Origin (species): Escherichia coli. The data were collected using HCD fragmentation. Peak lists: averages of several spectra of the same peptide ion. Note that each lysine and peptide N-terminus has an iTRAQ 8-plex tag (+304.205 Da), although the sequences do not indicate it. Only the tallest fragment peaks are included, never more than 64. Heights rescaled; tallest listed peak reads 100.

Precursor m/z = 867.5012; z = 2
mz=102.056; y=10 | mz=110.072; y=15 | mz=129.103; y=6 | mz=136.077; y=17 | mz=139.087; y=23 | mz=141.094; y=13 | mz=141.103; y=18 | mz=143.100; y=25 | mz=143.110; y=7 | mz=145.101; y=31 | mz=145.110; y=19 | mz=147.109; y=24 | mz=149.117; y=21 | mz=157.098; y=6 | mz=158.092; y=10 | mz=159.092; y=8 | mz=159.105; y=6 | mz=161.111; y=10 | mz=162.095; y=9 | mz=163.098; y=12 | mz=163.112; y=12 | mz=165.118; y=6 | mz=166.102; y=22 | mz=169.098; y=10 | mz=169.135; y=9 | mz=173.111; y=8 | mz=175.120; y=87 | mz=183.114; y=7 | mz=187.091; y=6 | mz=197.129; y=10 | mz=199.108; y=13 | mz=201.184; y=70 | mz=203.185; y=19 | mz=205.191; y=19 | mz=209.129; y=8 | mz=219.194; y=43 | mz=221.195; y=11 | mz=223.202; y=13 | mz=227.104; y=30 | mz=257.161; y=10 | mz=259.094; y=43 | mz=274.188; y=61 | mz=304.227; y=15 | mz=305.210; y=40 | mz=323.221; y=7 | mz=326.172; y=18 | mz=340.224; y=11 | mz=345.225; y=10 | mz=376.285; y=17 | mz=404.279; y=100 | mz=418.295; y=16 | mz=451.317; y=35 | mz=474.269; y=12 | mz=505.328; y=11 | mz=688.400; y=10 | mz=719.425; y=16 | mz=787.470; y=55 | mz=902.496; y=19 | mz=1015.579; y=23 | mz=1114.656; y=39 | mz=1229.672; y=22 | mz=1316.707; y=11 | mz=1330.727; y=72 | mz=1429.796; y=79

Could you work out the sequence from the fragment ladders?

The uncharged mass of the precursor at m/z 867.5012 (2+) is 1732.988 Da.

The y series is read from the C-terminus and starts from water plus a proton (19.018):
y1 175.120: +156.102 = R
y2 274.188: +99.068 = V
y4 474.269: +200.081 = perhaps A + E, or C + P (order unknown)
y6 688.400: +214.131 = perhaps L/I + T (order unknown)
y7 787.470: +99.070 = V
y8 902.496: +115.026 = D
y9 1015.579: +113.083 = L/I
y10 1114.656: +99.077 = V
y11 1229.672: +115.016 = D
y12 1330.727: +101.055 = T
MH+ exceeds the last y ion by 403.27, corresponding to V with the terminal +304.21

The b series goes from the N-terminus, and its starting value is a proton (1.007):
b1 404.279: +403.272 = V with the terminal +304.21
b2 505.328: +101.049 = T
b4 719.425: +214.097 = perhaps D + V (order unknown)

That gives VTDVLDV<gap 214.131><gap 200.081>VR; these steps do not settle the rest. Leu and Ile weigh the same, so both are written L.

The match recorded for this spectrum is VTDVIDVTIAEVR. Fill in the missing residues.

214.131 = TI (calculated 214.132)
200.081 = AE (calculated 200.080)
Whole peptide: calculated 1732.988 Da, measured 1732.988.

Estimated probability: 99%
Fragment matches:
immonium E 102.056
y1-17 158.092
y1 175.120
y2-17 257.161
y2 274.188
tag ion 305.210
a1 376.285
b1 404.279
y4 474.269
b2 505.328
y6 688.400
b4 719.425
y7 787.470
y8 902.496
y9 1015.579
y10 1114.656
y11 1229.672
y12 1330.727